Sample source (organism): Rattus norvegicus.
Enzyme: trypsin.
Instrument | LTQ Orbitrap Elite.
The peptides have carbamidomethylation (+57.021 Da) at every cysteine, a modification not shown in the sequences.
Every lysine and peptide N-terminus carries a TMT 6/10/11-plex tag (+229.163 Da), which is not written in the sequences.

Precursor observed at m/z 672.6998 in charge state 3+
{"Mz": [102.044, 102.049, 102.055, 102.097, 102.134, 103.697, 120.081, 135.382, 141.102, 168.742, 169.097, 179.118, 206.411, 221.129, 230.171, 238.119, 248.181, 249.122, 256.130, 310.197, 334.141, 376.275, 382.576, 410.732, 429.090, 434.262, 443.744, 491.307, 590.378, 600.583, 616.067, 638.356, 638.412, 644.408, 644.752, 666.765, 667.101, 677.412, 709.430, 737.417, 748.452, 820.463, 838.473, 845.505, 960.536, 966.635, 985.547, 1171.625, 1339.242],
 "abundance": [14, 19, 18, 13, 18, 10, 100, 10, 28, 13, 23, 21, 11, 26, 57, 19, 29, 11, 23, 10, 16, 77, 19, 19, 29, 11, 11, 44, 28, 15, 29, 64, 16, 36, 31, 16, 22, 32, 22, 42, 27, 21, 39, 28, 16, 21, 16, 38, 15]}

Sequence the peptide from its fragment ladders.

Precursor m/z 672.6998, charge 3+, neutral mass 2015.078 Da.

Reading the y ions from the C-terminus, with water plus a proton (19.018) as the start:
y1 376.275: +357.257 = K(+229.16)
y2 491.307: +115.032 = D
y3 590.378: +99.071 = V
y4 677.412: +87.034 = S
y5 748.452: +71.040 = A
y6 845.505: +97.053 = P
y7 960.536: +115.031 = D
How far from the last y ion to MH+? 1055.55 = an unassigned stretch

The b ions, taken from the N-terminus, build up from a proton (1.007):
b2 434.262: +433.255 = possibly F + G, after taking off the terminal +229.16
b4 638.356: +204.094 = possibly F + G
b5 737.417: +99.061 = V
b6 838.473: +101.056 = T
b7 985.547: +147.074 = F
b? 1171.625: +186.078 = possibly W, or A + D, or E + G

Joining the ladders at b 985.547 and y 960.536: 71.01 = A

What the steps support is (433.255 Da)(204.094 Da)VTFADPASVDK; they leave the rest open.

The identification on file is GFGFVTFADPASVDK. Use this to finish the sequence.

433.255 Da is [+229.1629]-GF, whose residues add up to 433.253.
204.094 Da is GF, whose residues add up to 204.090.
Peptide mass: 2015.077 Da (calculated).

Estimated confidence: 0.99
Assigned peaks:
* 120.081 = immonium F
* 376.275 = y1
* 638.356 = b4
* 230.171 = whole tag
* 491.307 = y2
* 737.417 = b5
* 838.473 = b6
* 1171.625 = b9
* 677.412 = y4
* 590.378 = y3
* 141.102 = internal-PA-CO
* 845.505 = y6
* 748.452 = y5
* 169.097 = internal-PA
* 256.130 = internal-PAS
* 709.430 = a5
* 820.463 = b6-H2O
* 238.119 = internal-PAS-H2O
* 960.536 = y7
* 985.547 = b7
* 334.141 = internal-FAD
* 434.262 = b2